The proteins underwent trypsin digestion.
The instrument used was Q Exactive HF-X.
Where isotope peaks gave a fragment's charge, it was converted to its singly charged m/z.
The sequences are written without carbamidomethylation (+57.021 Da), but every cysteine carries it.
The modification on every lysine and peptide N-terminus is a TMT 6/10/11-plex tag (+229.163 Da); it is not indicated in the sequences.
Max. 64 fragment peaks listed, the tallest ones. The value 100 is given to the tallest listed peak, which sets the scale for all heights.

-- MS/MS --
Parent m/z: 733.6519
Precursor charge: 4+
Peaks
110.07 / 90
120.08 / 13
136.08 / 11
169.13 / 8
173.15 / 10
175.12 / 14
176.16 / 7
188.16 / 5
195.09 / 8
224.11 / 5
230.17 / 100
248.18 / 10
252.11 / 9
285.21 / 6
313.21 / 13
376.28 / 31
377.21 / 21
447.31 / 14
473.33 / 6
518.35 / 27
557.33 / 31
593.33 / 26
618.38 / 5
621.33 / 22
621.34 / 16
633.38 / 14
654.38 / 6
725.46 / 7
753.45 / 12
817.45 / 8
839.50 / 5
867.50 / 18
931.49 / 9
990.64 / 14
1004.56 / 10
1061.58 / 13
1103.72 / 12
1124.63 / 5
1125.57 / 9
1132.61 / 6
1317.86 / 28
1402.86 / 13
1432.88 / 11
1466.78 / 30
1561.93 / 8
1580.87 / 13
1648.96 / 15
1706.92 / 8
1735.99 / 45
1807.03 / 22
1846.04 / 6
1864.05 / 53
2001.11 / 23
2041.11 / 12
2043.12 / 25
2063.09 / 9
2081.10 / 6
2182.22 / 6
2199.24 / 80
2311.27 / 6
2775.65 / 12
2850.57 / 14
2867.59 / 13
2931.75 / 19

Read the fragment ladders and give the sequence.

The precursor, m/z 733.6519 with charge state 4+, has neutral mass 2930.578 Da.

We read the y series from the C-terminus, starting from water plus a proton (19.018):
y1 376.28: +357.26 = K(+229.16)
y2 447.31: +71.03 = A
y3 518.35: +71.04 = A
y4 633.38: +115.03 = D
y5 990.64: +357.26 = K(+229.16)
y6 1103.72: +113.08 = L/I
y8 1317.86: +214.14 = a gap that could be L/I + T
y9 1432.88: +115.02 = D
y10 1561.93: +129.05 = E
y11 1648.96: +87.03 = S
y12 1735.99: +87.03 = S
y13 1807.03: +71.04 = A
y14 1864.05: +57.02 = G
y15 2001.11: +137.06 = H
y(n) 2311.27: +310.16 = an open gap
Intact peptide (MH+) less the final y ion: 620.32 = an open gap

From the N-terminus, the b series, with one proton (1.007) as its origin:
b1 377.21: +376.20 = M(+15.99) with the terminal +229.16
b3 621.33: +244.12 = a gap that could be F + P, or L/I + M
b5 817.45: +196.12 = a gap that could be P + V
b6 931.49: +114.04 = N
b8 1125.57: +194.08 = a gap that could be G + H

Result: M(+15.99)<gap 244.12><gap 196.12>NHGASSED<gap 214.14>LKDAAK, incomplete where a mass is shown. L = Leu or Ile.

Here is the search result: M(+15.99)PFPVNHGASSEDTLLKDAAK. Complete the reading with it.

PF accounts for the 244.12 gap (calc. 244.121).
PV accounts for the 196.12 gap (calc. 196.121).
TL accounts for the 214.14 gap (calc. 214.132).
Total: 2930.578 Da calculated, 2930.578 Da from the precursor.

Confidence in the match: 0.99
Annotation:
H immonium: 110.07
F immonium: 120.08
internal-HG: 195.09
internal-NH-CO: 224.11
intact tag: 230.17
internal-NH: 252.11
y1: 376.28
b1: 377.21
y2: 447.31
y3: 518.35
b3-CH4SO: 557.33
a3: 593.33
b3: 621.33
y4: 633.38
b4-CH4SO: 654.38
b5-CH4SO: 753.45
b5: 817.45
b6-CH4SO: 867.50
b6: 931.49
y5: 990.64
b7-CH4SO: 1004.56
b8-CH4SO: 1061.58
y6: 1103.72
b8: 1125.57
b9-CH4SO: 1132.61
y8: 1317.86
y9: 1432.88
y10: 1561.93
y11: 1648.96
y12: 1735.99
y13: 1807.03
y14-H2O: 1846.04
y14: 1864.05
y15: 2001.11
y18: 2311.27